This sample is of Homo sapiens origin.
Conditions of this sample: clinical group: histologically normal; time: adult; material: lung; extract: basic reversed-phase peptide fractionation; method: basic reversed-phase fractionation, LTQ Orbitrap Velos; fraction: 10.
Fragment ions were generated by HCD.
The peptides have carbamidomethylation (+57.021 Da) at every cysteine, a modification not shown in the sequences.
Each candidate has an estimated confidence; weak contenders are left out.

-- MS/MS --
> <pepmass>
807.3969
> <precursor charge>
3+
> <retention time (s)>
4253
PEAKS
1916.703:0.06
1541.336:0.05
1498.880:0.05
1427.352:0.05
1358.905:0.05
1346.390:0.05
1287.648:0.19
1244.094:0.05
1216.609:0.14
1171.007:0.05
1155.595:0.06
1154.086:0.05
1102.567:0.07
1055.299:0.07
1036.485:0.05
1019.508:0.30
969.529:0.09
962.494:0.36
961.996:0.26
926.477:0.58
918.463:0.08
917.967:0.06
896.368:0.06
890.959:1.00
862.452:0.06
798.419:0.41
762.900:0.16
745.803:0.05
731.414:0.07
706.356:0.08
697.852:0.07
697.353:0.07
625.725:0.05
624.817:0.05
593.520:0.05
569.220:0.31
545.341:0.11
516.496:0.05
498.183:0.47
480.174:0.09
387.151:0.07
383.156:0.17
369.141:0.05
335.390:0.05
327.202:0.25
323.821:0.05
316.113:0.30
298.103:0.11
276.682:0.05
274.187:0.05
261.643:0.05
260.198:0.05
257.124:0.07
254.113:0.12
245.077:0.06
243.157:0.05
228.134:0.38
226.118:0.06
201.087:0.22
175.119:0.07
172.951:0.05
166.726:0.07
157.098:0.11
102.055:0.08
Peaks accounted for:
175.119: y_1
274.187: y_2
545.341: y_5
731.414: y_6
969.529: y_8
1155.595: y_10
706.356: y_12 2+
762.900: y_13 2+
798.419: y_14 2+
862.452: y_15 2+
890.959: y_16 2+
926.477: y_17 2+
961.996: y_18 2+
1019.508: y_19 2+
254.113: b_3
383.156: b_4
498.183: b_5
569.220: b_6
896.368: b_10
697.353: y_12-H2O 2+
917.967: y_17-NH3 2+
480.174: b_5-H2O
226.118: a_3
201.087: int(AE)
245.077: int(ED)
257.124: int(QQ)
298.103: int(AED-H2O)
316.113: int(AED)
387.151: int(AAED)
102.055: Imm-E
697.852: y_12-H2O 2+ M+1
918.463: y_17-NH3 2+ M+1
962.494: y_18 2+ M+1
Possible identities:
#1 (pyro)-QAAEDAAGQALQQADHTWATVVR [confident]
Theoretical neutral mass: 2419.1516 Da | Precursor error: +7.1 ppm | Bond coverage: 15 of 22 | From protein: Laminin subunit alpha-5 (LAMA5, O15230) | Location: 2533-2555 | Species: Homo sapiens | Stretches of unproven order: Q1-A3, A14-D15, H16-T17, A19-V21